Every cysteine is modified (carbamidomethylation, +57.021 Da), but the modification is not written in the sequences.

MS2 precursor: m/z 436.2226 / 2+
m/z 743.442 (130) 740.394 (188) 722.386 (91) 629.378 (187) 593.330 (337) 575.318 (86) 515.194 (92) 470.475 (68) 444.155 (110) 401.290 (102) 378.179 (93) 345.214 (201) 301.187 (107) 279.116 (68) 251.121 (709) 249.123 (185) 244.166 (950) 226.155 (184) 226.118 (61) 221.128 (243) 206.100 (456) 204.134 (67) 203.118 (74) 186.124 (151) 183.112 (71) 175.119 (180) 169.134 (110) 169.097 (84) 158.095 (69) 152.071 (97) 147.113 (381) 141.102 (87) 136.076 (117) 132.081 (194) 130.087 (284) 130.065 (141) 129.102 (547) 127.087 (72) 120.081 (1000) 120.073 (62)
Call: MFTFTPK
Est. probability: 99%
Mods: none
Precursor mass error: -0.4 ppm
Share of listed intensity explained: 65%
Fragment assignments: 147.113 y1, 244.166 y2, 345.214 y3, 593.330 y5, 740.394 y6, 279.116 b2, 129.102 y1-18, 130.087 y1-17, 226.155 y2-18, 575.318 y5-18, 722.386 y6-18, 251.121 a2, 221.128 internal FT-28, 249.123 internal FT, 120.081 F immonium

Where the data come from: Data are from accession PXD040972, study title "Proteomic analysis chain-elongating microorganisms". The sample: organism: Clostridium kluyveri-dominated enrichment culture; material: cell pellet; medium: mineral medium. Proteolytic enzyme: trypsin. Instrument = Q Exactive; fragmentation = HCD.